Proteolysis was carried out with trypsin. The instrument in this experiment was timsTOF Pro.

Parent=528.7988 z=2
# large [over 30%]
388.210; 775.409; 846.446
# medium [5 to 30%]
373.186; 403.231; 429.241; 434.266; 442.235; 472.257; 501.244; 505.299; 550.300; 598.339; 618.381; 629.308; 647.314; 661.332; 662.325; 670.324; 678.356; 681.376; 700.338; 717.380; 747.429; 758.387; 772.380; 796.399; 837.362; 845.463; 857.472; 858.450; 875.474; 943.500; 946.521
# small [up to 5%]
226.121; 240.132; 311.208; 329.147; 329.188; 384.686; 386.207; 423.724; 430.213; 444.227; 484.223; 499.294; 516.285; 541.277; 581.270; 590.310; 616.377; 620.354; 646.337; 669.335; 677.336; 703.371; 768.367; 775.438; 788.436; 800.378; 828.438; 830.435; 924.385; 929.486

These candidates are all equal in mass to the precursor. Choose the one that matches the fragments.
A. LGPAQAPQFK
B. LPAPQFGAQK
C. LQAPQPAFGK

Option B. A count of matched b and y ions gives 2 for A, 9 for B and 2 for C.

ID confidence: 99%
What each peak is:
internal PQ	226.121
internal PQF	373.186
y4-NH3	386.207
y7++	388.210
y4	403.231
y8++	423.724
internal APQF	444.227
y9++	472.257
internal PQFGA	501.244
internal PAPQF	541.277
y5	550.300
internal PQFGAQ	629.308
y6-NH3	661.332
y6	678.356
y7-NH3	758.387
y7	775.409
y8	846.446
y9	943.500